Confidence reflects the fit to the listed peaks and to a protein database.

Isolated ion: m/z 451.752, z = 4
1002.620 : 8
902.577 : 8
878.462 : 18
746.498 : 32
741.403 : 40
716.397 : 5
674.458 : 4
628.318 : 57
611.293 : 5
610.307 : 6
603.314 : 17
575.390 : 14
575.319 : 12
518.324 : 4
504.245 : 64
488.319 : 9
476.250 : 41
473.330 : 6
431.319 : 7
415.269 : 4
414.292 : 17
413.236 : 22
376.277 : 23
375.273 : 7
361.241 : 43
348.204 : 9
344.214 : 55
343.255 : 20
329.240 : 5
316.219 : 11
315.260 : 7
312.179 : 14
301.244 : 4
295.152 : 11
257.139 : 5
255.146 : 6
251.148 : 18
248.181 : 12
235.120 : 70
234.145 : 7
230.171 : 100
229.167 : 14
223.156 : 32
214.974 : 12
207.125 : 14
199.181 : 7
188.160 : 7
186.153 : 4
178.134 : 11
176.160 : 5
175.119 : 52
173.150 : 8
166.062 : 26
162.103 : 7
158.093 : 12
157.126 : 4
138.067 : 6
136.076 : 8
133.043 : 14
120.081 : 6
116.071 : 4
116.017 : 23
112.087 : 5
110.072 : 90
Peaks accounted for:
imm H 110.072
imm R-NH3 112.087
imm C(cam) 133.043
y1-NH3 158.093
y1 175.119
internal PH-CO 207.125
cleaved tag 230.171
internal PH 235.120
y2-NH3 295.152
y2 312.179
a1 316.219
b1 344.214
internal LPH 348.204
a2 476.250
b2 504.245
a3 575.319
b3 603.314
y6-H2O 610.307
y6-NH3 611.293
y6 628.318
b4 716.397
y7 741.403
y8 878.462
Call: (tmt)-NC(cam)VILPHIGSATHR [very strong]
Molecular formula: C75[13C]4H131N24[15N]O21S
Theoretical neutral mass: 1802.9777 Da
Share of listed intensity explained: 60%
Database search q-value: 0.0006
Protein match: Glyoxylate reductase/hydroxypyruvate reductase (GRHPR, Q9UBQ7)
Observed mass: 1802.979 Da
Stretches of unproven order: L5-P6, G9-T12

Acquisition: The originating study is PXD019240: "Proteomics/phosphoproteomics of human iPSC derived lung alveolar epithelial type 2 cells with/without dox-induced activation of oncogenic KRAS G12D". The biological material was derived from Homo sapiens. Recorded for this sample: strain: iPSC line with NKX2-1 GFP and SFTPC tdTomato reporters; material: iPSC-derived alveolar epithelial type 2 cells; genotype: doxycycline-inducible KRAS G12D in AAVS1; extract: whole proteome; tmt mix: doxycycline vs vehicle. Proteolysis: trypsin. Tandem mass spectra were obtained on Q Exactive HF-X. Where isotope peaks gave a fragment's charge, it was converted to its singly charged m/z.